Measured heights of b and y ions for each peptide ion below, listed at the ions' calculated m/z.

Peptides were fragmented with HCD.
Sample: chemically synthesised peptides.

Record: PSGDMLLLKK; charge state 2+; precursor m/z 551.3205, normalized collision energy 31
147.11	34	y(1)
185.09	26	b(2)
242.11	2	b(3)
275.21	27	y(2)
357.14	26	b(4)
388.29	16	y(3)
488.18	9	b(5)
501.38	12	y(4)
502.79	12	y(9)^2
601.27	18	b(6)
614.46	9	y(5)
714.35	22	b(7)
745.50	14	y(6)
827.43	11	b(8)
860.53	11	y(7)
917.55	47	y(8)
955.53	6	b(9)
1004.58	100	y(9)

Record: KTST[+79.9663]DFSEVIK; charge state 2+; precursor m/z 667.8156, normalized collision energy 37
147.11	100	y(1)
230.15	17	b(2)
260.20	65	y(2)
359.27	21	y(3)
488.31	8	y(4)
575.34	19	y(5)
613.22	23	b(5)
722.41	25	y(6)
760.29	8	b(6)
837.44	21	y(7)
976.37	19	b(8)
1075.43	8	b(9)

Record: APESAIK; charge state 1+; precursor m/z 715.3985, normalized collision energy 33
147.11	24	y(1)
169.10	24	b(2)
260.20	24	y(2)
298.14	25	b(3)
331.23	26	y(3)
385.17	65	b(4)
418.27	60	y(4)
456.21	100	b(5)
547.31	12	y(5)
569.29	41	b(6)
644.36	37	y(6)

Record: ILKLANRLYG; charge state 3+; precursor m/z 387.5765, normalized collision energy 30
227.18	5	b(2)
239.10	9	y(2)
355.27	8	b(3)
405.27	10	b(7)^2
467.78	37	y(8)^2
468.35	3	b(4)
508.29	3	y(4)
524.32	14	y(9)^2
622.33	16	y(5)
693.37	49	y(6)
806.45	100	y(7)
809.54	5	b(7)
934.55	4	y(8)

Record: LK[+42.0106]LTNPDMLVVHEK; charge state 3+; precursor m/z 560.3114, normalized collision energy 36
147.11	8	y(1)
276.16	16	y(2)
284.20	100	b(2)
362.72	2	y(6)^2
397.28	42	b(3)
412.73	3	b(7)^2
413.21	73	y(3)
428.24	2	y(7)^2
498.33	11	b(4)
512.28	58	y(4)
534.28	18	y(9)^2
611.35	69	y(5)
612.37	66	b(5)
724.44	42	y(6)
824.45	16	b(7)
855.48	36	y(7)
955.49	3	b(8)
970.50	16	y(8)
1067.56	20	y(9)
1068.58	5	b(9)
1181.60	3	y(10)

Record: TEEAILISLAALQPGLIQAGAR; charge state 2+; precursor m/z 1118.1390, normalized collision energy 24
303.18	4	y(3)
374.21	4	y(4)
431.18	5	b(4)
502.27	4	y(5)
544.26	8	b(5)
615.36	5	y(6)
657.35	17	b(6)
770.43	10	b(7)
857.46	7	b(8)
882.52	100	y(9)
970.55	7	b(9)
1010.57	38	y(10)
1041.58	17	b(10)
1112.62	25	b(11)
1123.66	29	y(11)
1194.70	33	y(12)
1225.70	15	b(12)
1265.73	30	y(13)
1353.76	4	b(13)
1378.82	6	y(14)
1465.85	27	y(15)
1578.93	10	y(16)
1692.02	4	y(17)

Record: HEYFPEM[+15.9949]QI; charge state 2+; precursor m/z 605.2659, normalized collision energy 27
132.10	8	y(1)
260.16	18	y(2)
267.11	22	b(2)
337.65	7	b(5)^2
402.17	10	b(6)^2
407.20	13	y(3)
430.17	25	b(3)
475.69	10	b(7)^2
577.24	100	b(4)
633.29	27	y(5)
674.29	5	b(5)
780.36	2	y(6)
803.34	64	b(6)
950.37	44	b(7)
1078.43	16	b(8)

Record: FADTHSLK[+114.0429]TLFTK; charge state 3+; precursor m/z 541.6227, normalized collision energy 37
147.11	62	y(1)
219.11	34	b(2)
248.16	100	y(2)
334.14	3	b(3)
395.23	60	y(3)
508.31	25	y(4)
572.25	5	b(5)
594.84	35	y(9)^2
609.36	43	y(5)
645.36	22	y(10)^2
659.28	5	b(6)
702.88	22	y(11)^2
738.40	28	y(12)^2
772.36	3	b(7)
851.50	24	y(6)
964.58	17	y(7)
1051.61	54	y(8)
1188.67	5	y(9)
1228.63	5	b(10)

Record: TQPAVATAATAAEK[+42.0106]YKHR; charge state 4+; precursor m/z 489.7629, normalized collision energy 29
175.12	30	y(1)
230.11	71	b(2)
312.18	30	y(2)
398.20	15	b(4)
440.27	6	y(3)
451.75	16	y(6)^2
487.26	48	y(7)^2
497.27	22	b(5)
522.78	65	y(8)^2
568.31	16	b(6)
573.31	100	y(9)^2
576.31	15	y(16)^3
603.34	18	y(4)
608.83	83	y(10)^2
644.34	48	y(11)^2
669.36	19	b(7)
677.35	7	b(14)^2
694.87	18	y(12)^2
730.39	21	y(13)^2
773.44	9	y(5)
815.44	16	y(15)^2
902.48	6	y(6)
973.52	15	y(7)
1044.56	5	y(8)

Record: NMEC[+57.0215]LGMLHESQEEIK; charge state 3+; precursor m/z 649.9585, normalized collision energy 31
147.11	47	y(1)
246.09	49	b(2)
260.20	41	y(2)
375.13	24	b(3)
389.24	5	y(3)
500.24	27	y(8)^2
556.78	13	y(9)^2
622.30	7	y(10)^2
650.81	80	y(11)^2
707.36	44	y(12)^2
733.37	30	y(6)
787.37	75	y(13)^2
851.89	100	y(14)^2
862.42	44	y(7)
917.41	17	y(15)^2
999.47	60	y(8)
1112.56	28	y(9)
1300.62	23	y(11)

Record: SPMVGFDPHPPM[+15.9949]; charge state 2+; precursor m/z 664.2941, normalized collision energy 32
166.05	22	y(1)
185.09	23	b(2)
263.11	10	y(2)
316.13	30	b(3)
360.16	100	y(3)
415.20	16	b(4)
472.22	2	b(5)
497.22	6	y(4)
594.27	66	y(5)
619.29	2	b(6)
620.78	2	y(11)^2
709.30	4	y(6)
734.32	8	b(7)
856.37	4	y(7)
913.39	39	y(8)
968.43	3	b(9)
1012.46	18	y(9)
1143.50	9	y(10)

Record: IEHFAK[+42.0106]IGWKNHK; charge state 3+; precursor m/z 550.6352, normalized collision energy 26
147.11	14	y(1)
243.13	15	b(2)
380.19	20	b(3)
384.71	11	b(6)^2
385.21	6	y(6)^2
398.21	3	y(3)
469.76	3	b(8)^2
526.31	3	y(4)
526.80	3	y(8)^2
562.32	23	y(9)^2
626.85	9	b(10)^2
635.86	65	y(10)^2
704.39	100	y(11)^2
712.39	8	y(5)
752.40	17	b(12)^2
768.40	17	b(6)
768.91	28	y(12)^2
769.41	29	y(6)
882.49	8	y(7)
938.51	3	b(8)
1123.64	3	y(9)
1124.59	3	b(9)